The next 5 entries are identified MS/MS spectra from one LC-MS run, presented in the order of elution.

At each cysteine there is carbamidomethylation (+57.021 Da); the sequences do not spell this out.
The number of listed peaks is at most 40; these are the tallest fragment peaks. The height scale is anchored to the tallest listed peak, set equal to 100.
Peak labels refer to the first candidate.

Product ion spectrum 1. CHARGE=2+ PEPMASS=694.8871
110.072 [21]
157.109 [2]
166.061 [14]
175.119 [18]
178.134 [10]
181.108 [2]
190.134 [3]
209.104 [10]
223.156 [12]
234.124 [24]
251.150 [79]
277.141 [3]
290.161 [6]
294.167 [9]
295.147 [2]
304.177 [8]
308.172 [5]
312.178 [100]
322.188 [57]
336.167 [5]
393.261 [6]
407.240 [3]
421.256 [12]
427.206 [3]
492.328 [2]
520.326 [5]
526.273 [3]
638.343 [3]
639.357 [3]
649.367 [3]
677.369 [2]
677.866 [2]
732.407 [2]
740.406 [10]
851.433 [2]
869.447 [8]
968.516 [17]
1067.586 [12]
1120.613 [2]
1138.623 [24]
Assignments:
m/z 175.12: y1 +R
m/z 312.18: y2 +H
m/z 427.21: y3 +N(+0.98)
m/z 526.27: y4 +V
m/z 639.36: y5 +L
m/z 740.41: y6 +T
m/z 869.45: y7 +E
m/z 968.52: y8 +V
m/z 1067.59: y9 +V
m/z 1138.62: y10 +A
m/z 638.34: y11++ +H
m/z 251.15: b2 +LH
m/z 322.19: b3 +A
m/z 421.26: b4 +V
m/z 520.33: b5 +V
m/z 649.37: b6 +E
m/z 157.11: y1-H2O
m/z 294.17: y2-H2O
m/z 851.43: y7-H2O
m/z 1120.61: y10-H2O
m/z 304.18: b3-H2O
m/z 732.41: b7-H2O
m/z 223.16: a2
m/z 393.26: a4
m/z 492.33: a5
m/z 181.11: internal HA-CO
m/z 209.10: internal HA
m/z 308.17: internal HAV
m/z 407.24: internal HAVV
m/z 110.07: immonium H
Rank 1: LHAVVETLVN(+0.98)HR
Confidence in the match: confident
Could also be: none
Chemical formula: C61H101N19O18; Intensity explained: 86%; Protein match: Sorting nexin-1 (SNX1, Q13596); Location: 326-337; Order taken from the database: none

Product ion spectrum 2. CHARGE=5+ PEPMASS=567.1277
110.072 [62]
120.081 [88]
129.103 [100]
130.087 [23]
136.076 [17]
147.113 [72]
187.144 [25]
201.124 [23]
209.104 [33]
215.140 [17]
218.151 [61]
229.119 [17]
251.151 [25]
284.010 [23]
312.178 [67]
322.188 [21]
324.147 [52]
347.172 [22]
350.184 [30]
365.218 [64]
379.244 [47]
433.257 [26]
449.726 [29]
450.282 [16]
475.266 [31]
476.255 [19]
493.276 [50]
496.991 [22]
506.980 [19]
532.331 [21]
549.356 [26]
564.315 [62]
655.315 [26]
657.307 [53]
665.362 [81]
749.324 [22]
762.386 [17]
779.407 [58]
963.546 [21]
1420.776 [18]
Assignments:
m/z 147.11: y1 +K
m/z 218.15: y2 +A
m/z 365.22: y3 +F
m/z 493.28: y4 +Q
m/z 564.32: y5 +A
m/z 665.36: y6 +T
m/z 779.41: y7 +N
m/z 379.24: b3 +KLH
m/z 450.28: b4 +A
m/z 549.36: b5 +V
m/z 129.10: y1-H2O
m/z 130.09: y1-NH3
m/z 201.12: y2-NH3
m/z 475.27: y4-H2O
m/z 476.26: y4-NH3
m/z 762.39: y7-NH3
m/z 433.26: b4-NH3
m/z 532.33: b5-NH3
m/z 187.14: internal TL-CO
m/z 209.10: internal HA
m/z 215.14: internal TL
m/z 229.12: internal VE
m/z 251.15: internal LH
m/z 322.19: internal LHA
m/z 347.17: internal AQF
m/z 110.07: immonium H
m/z 120.08: immonium F
Rank 1: KLHAVVETLVNHRKELALNTAQFAK as its M+1 isotope
Confidence in the match: probable
Could also be: none
Chemical formula: C127H212N38O35; Intensity explained: 73%; Protein match: Sorting nexin-1 (SNX1, Q13596); Location: 325-349; Order taken from the database: K1-H3, V6-L18

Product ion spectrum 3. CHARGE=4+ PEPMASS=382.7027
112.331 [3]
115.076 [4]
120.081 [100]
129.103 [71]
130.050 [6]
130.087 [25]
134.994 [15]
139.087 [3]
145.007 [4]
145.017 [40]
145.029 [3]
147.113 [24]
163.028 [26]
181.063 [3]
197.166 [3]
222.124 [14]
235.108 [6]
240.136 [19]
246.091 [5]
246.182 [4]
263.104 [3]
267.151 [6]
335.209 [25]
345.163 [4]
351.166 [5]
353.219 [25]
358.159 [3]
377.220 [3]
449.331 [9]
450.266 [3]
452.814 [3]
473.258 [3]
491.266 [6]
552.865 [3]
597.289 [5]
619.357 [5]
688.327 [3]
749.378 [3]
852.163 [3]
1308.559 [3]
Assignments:
m/z 147.11: y1 +K
m/z 246.18: y2 +V
m/z 377.22: y3 +M
m/z 491.27: y4 +N
m/z 619.36: y5 +K
m/z 129.10: y1-H2O
m/z 130.09: y1-NH3
m/z 473.26: y4-H2O
m/z 240.14: b2-H2O
m/z 353.22: b3-H2O
m/z 597.29: b5-H2O
m/z 235.11: internal DF-CO
m/z 246.09: internal NM
m/z 263.10: internal DF
m/z 345.16: internal NMV
m/z 358.16: internal LED
m/z 120.08: immonium F
Rank 1: EKLEDFFKNMVK
Confidence in the match: probable
Could also be: none
Chemical formula: C70H110N16O20S; Intensity explained: 62%; Protein match: Sorting nexin-6 (SNX6, Q9UNH7); Location: 182-193; Order taken from the database: E1-F7

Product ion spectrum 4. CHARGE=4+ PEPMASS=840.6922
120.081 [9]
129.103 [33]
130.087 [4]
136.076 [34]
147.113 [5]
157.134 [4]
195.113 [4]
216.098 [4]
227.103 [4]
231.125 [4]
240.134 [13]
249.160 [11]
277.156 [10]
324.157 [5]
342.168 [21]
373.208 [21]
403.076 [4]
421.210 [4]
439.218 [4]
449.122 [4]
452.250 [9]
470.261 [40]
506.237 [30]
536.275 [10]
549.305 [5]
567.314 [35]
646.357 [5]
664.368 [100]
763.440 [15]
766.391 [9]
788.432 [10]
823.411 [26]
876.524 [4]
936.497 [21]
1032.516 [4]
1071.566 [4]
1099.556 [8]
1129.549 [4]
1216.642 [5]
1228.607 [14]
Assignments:
m/z 147.11: y1 +K
m/z 373.21: y3 +PE
m/z 470.26: y4 +P
m/z 567.31: y5 +P
m/z 664.37: y6 +P
m/z 763.44: y7 +V
m/z 876.52: y8 +I
m/z 506.24: b4
m/z 766.39: b6 +FL
m/z 823.41: b7 +G
m/z 936.50: b8 +L
m/z 1099.56: b9 +Y
m/z 1228.61: b10 +E
m/z 129.10: y1-H2O
m/z 130.09: y1-NH3
m/z 452.25: y4-H2O
m/z 549.31: y5-H2O
m/z 646.36: y6-H2O
m/z 1071.57: a9
m/z 195.11: internal PP
m/z 216.10: internal SQ
m/z 227.10: internal PE
m/z 249.16: internal LY-CO
m/z 277.16: internal LY
m/z 324.16: internal PPE
m/z 421.21: internal YEK
m/z 120.08: immonium F
m/z 136.08: immonium Y
Rank 1: RFSDFLGLYEKLSEKHSQNGFIVPPPPEK
Confidence in the match: probable
Could also be: none
Chemical formula: C156H235N39O44; Intensity explained: 85%; Protein match: Sorting nexin-1 (SNX1, Q13596); Location: 186-214; Order taken from the database: R1-D4, F5-L6, K11-F21, P27-E28

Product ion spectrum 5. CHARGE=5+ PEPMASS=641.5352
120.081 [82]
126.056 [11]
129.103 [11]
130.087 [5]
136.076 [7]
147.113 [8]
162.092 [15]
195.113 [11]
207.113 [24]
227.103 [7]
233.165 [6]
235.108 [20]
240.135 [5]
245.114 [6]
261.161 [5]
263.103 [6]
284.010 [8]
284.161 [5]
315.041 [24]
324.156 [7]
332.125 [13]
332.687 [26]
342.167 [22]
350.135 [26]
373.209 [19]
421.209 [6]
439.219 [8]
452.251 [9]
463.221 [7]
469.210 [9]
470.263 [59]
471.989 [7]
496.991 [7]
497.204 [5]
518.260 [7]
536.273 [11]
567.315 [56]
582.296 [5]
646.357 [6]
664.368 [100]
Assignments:
m/z 147.11: y1 +K
m/z 373.21: y3 +PE
m/z 470.26: y4 +P
m/z 567.32: y5 +P
m/z 284.16: y5++
m/z 664.37: y6 +P
m/z 332.69: y6++
m/z 235.11: b2 +FS
m/z 350.14: b3 +D
m/z 497.20: b4 +F
m/z 129.10: y1-H2O
m/z 130.09: y1-NH3
m/z 452.25: y4-H2O
m/z 646.36: y6-H2O
m/z 332.13: b3-H2O
m/z 207.11: a2
m/z 469.21: a4
m/z 195.11: internal PP
m/z 227.10: internal PE
m/z 233.17: internal FL-CO
m/z 261.16: internal FL
m/z 263.10: internal DF
m/z 324.16: internal PPE
m/z 421.21: internal YEK
m/z 463.22: internal SDFL
m/z 518.26: internal PPPPE
m/z 120.08: immonium F
m/z 136.08: immonium Y
Rank 1: FSDFLGLYEKLSEKHSQNGFIVPPPPEK
Confidence in the match: probable
Could also be: none
Chemical formula: C150H223N35O43; Intensity explained: 81%; Protein match: Sorting nexin-1 (SNX1, Q13596); Location: 187-214; Order taken from the database: F1-S2, L5-V22, P26-E27

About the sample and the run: Sample species: Homo sapiens. Proteolysis: trypsin. Which fragmentation method? HCD.